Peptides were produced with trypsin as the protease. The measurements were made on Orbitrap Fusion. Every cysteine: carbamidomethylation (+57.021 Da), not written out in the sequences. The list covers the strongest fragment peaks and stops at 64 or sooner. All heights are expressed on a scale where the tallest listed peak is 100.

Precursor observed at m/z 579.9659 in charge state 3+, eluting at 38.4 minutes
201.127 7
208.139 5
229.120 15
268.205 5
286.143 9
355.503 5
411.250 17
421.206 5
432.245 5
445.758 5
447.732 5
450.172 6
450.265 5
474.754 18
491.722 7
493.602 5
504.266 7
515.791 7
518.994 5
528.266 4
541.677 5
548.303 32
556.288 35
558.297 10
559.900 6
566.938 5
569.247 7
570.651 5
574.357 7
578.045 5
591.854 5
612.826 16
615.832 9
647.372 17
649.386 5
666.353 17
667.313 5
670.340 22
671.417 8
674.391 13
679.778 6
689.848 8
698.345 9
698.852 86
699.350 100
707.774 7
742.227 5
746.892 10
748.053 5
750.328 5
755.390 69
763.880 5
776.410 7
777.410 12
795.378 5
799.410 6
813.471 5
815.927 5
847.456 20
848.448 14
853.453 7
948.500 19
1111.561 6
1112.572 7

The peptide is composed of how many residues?
It contains 15 residues.

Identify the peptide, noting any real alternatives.
DIIGDIYTAEVHHVR
Certainty: strong
Not ruled out: DLIGDIYTAEVHHVR - very weak

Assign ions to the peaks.
699.350 → y12++ M+1
698.852 → y12++
755.390 → y13++
556.288 → y9++
548.303 → y4+
670.340 → y11++
847.456 → y7+
948.500 → y8+
474.754 → y8++
647.372 → y5+
411.250 → y3+
612.826 → y10++
229.120 → b2+
689.848 → y12-H2O++
776.410 → y6+
1112.572 → y9+ M+1
201.127 → a2+
1111.561 → y9+

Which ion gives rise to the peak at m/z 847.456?
m/z 847.456 = y7+; the last 7 residues (AEVHHVR), charge 1+.

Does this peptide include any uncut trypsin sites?
No missed sites.

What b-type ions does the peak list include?
b2.